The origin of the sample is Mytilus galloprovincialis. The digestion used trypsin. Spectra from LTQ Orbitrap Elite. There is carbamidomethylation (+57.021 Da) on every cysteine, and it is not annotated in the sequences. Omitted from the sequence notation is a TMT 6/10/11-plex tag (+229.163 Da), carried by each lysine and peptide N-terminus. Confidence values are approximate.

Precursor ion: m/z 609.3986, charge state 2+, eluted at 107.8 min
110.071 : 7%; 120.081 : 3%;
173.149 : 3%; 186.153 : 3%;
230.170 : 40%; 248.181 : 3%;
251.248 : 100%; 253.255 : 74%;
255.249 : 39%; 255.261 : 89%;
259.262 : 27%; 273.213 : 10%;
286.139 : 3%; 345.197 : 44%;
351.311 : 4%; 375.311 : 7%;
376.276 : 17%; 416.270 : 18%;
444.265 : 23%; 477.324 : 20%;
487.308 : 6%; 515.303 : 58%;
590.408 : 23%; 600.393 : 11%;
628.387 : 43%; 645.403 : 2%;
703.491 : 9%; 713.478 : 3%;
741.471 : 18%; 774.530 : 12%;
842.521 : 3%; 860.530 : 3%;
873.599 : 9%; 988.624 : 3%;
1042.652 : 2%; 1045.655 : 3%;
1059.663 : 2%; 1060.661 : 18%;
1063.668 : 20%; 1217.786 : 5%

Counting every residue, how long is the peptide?
7 residues.

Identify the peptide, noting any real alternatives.
DVAILTK (confident)

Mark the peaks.
515.303 is b3, 345.197 is b1, 628.387 is b4, 230.170 is cleaved tag, 590.408 is y3, 444.265 is b2, 477.324 is y2, 741.471 is b5, 416.270 is a2, 376.276 is y1, 774.530 is y5, 600.393 is parent-H2O++, 703.491 is y4, 873.599 is y6, 487.308 is a3, 1217.786 is parent, 713.478 is a5, 842.521 is b6

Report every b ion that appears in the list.
b1, b2, b3, b4, b5 and b6.

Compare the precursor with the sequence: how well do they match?
Error in ppm: +2.4 (calculated m/z 609.3971).

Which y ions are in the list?
y1, y2, y3, y4, y5 and y6.